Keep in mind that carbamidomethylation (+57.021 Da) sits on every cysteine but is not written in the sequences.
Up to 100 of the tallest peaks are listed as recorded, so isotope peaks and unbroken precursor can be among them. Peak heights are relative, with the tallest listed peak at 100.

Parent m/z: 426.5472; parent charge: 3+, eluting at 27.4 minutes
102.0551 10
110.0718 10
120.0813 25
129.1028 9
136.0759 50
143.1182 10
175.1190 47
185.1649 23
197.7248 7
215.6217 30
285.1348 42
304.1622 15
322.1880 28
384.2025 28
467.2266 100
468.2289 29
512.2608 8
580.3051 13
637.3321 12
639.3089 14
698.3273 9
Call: FHVQEGIYER
Conf.: 0.99
Runners-up: none
PTMs: none
Molecular formula: C58H84N16O17
Monoisotopic mass: 1276.6200 Da
Explained intensity: 77%
Bond coverage: 8 of 9
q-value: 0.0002
Matched peaks:
ion	m/z
y3	467.2266
immonium Y	136.0759
y1	175.1190
b2	285.1348
y3 M+1	468.2289
b3	384.2025
immonium F	120.0813
y2	304.1622
y4	580.3051
y5	637.3321
immonium E	102.0551
immonium H	110.0718
b6	698.3273
b4	512.2608

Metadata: Biofilms were scraped from the walls of a nuclear facility storage pool at four locations. Each sample was analysed once by metaproteomics to identify taxa and compare the functions of the two main genera. Experimental condition: organism: biofilm bacterial community (Sphingomonas, Caulobacter, Acidovorax); material: biofilm scraped from pool wall; setting: storage pool for radioactive materials in a nuclear facility. The proteins had been digested by trypsin. Instrument used: Q Exactive HF.